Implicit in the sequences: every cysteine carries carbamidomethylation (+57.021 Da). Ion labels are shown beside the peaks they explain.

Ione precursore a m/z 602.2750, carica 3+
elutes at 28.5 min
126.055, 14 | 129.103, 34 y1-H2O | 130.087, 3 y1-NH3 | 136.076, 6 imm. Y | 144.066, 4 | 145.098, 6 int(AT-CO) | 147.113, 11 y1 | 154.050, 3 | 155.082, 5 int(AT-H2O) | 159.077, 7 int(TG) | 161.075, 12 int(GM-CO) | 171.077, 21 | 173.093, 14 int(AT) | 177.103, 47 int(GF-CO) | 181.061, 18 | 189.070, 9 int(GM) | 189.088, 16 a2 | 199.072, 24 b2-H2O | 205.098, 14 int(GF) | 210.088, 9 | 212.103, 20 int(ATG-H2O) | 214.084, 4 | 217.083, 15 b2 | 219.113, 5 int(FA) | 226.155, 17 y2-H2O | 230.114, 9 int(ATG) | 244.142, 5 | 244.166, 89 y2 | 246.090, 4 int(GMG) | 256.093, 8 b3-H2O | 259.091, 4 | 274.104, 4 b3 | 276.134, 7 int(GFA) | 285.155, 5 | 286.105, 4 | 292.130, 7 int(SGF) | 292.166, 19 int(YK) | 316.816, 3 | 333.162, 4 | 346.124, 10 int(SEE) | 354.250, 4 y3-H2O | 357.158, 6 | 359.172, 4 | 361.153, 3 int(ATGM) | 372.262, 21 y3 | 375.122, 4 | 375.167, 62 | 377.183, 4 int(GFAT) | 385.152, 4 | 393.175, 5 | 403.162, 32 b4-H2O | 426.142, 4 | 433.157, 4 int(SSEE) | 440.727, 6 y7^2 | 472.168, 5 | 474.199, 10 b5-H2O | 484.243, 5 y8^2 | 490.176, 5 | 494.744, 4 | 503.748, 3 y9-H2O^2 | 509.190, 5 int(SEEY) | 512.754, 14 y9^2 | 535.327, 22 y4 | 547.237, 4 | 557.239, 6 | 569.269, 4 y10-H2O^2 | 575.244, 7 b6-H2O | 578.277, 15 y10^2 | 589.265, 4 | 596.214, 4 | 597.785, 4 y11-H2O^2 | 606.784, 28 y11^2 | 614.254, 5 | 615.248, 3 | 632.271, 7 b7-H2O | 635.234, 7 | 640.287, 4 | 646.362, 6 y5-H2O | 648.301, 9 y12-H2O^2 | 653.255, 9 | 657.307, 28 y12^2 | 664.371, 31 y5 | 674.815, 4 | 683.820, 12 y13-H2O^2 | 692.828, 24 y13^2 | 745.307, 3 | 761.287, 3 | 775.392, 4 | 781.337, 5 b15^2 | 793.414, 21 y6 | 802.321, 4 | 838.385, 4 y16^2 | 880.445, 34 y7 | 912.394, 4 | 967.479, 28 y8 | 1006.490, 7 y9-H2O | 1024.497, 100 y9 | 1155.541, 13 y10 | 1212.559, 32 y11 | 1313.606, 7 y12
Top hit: ESGFATGMGSSEEYKPK
Probability correct: 99%
Molecular formula: C77H117N19O29S; Share of listed intensity explained: 79%; Backbone bonds with an ion: 16 of 16; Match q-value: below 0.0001; Protein match: UDP-glucose 6-dehydrogenase (FUG_LOCUS72710, A0A2H3GBE5); Protein positions: 542-558; Taxon: Gibberella zeae; Residues the ladder does not order: none

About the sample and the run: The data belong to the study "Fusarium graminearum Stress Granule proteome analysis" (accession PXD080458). Organism(s): Fusarium graminearum. Sample conditions: extract: stress granule-enriched fraction. Protein digestion was performed with trypsin. The mass spectrometer used for acquisition was Q Exactive.